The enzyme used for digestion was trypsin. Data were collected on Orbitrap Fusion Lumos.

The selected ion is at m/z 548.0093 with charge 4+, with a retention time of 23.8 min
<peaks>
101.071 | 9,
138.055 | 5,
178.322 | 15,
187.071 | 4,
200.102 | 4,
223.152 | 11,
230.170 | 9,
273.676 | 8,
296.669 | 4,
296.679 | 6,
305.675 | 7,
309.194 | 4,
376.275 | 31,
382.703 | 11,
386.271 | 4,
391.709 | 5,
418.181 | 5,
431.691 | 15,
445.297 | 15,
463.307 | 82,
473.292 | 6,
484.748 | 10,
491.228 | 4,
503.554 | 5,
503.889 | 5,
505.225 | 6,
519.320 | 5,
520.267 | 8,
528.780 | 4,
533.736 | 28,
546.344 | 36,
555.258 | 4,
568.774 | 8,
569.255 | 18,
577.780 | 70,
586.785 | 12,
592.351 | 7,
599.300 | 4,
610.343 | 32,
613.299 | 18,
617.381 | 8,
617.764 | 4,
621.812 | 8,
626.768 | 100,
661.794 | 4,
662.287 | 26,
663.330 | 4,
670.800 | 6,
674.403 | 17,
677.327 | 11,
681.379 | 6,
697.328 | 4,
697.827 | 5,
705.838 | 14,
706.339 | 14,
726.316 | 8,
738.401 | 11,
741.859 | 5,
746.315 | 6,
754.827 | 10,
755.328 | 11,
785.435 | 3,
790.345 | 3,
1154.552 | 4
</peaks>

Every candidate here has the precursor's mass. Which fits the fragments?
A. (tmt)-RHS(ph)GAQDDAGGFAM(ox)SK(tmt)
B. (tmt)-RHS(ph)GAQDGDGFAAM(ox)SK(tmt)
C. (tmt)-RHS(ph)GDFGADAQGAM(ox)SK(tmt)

The answer is C, (tmt)-RHS(ph)GDFGADAQGAM(ox)SK(tmt). b and y ions matched: 9 for A, 9 for B and 18 for C.

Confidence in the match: confident, 99%
Fragment matches:
m/z 101.071: immonium Q
m/z 187.071: int. AD
m/z 200.102: int. AQ
m/z 223.152: y2-18^2
m/z 230.170: whole tag
m/z 273.676: y3-64^2
m/z 296.669: y3-18^2
m/z 296.679: b3-98^2
m/z 305.675: y3^2
m/z 376.275: y1
m/z 382.703: b5-98^2
m/z 386.271: b1
m/z 418.181: b9^3
m/z 431.691: b5^2
m/z 445.297: y2-18
m/z 463.307: y2
m/z 484.748: b7-98^2
m/z 503.554: b12^3
m/z 503.889: b12^3 M+1
m/z 505.225: b6^2
m/z 520.267: b8-98^2
m/z 533.736: b7^2
m/z 546.344: y3-64
m/z 569.255: b8^2
m/z 577.780: b9-98^2
m/z 592.351: b3-98
m/z 610.343: y3
m/z 613.299: b10-98^2
m/z 617.381: y4-64
m/z 617.764: b9-18^2
m/z 626.768: b9^2
m/z 662.287: b10^2
m/z 674.403: y5-64
m/z 677.327: b11-98^2
m/z 681.379: y4
m/z 705.838: b12-98^2
m/z 706.339: b12-98^2 M+1
m/z 726.316: b11^2
m/z 738.401: y5
m/z 746.315: b12-17^2
m/z 754.827: b12^2
m/z 755.328: b12^2 M+1
m/z 790.345: b13^2
m/z 1154.552: b9-98